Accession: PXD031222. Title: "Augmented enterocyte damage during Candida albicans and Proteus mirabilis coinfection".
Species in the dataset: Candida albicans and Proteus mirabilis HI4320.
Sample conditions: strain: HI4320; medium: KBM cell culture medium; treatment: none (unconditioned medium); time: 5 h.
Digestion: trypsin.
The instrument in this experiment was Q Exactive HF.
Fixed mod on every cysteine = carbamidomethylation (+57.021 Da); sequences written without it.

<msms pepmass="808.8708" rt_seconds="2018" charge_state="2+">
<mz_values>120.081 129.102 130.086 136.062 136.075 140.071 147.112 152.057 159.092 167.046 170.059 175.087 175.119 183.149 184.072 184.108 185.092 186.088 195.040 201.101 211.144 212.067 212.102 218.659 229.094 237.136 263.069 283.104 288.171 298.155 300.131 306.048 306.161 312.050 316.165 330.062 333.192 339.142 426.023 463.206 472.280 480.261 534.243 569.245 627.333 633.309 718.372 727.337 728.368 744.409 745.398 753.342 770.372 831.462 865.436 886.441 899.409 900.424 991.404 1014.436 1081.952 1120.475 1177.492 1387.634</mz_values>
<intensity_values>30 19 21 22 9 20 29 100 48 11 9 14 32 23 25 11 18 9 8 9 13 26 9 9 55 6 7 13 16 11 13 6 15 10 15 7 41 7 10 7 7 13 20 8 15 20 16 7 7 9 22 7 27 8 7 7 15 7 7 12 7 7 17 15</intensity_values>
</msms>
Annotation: y1 at 147.11; y2 at 333.19; y3 at 480.26; y4 at 627.33; y6 at 865.44; b2 at 229.09; b3 at 300.13; b11^2 at 569.25; y1-H2O at 129.10; y1-NH3 at 130.09; y2-NH3 at 316.17; b2-NH3 at 212.07; b3-NH3 at 283.10; b4-H2O at 339.14; a2 at 201.10; int(AGG) at 186.09; immonium F at 120.08; immonium W at 159.09
Candidate peptides: {"NNAGGHSNHTFFWK": "99%"}
Formula: C73H97N23O20
Calculated monoisotopic mass: 1615.7280 Da
Precursor error: -0.6 ppm
Intensity explained: 36%
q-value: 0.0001
Taxon: Proteus mirabilis
Residues the ladder does not order: G4-N8, H9-T10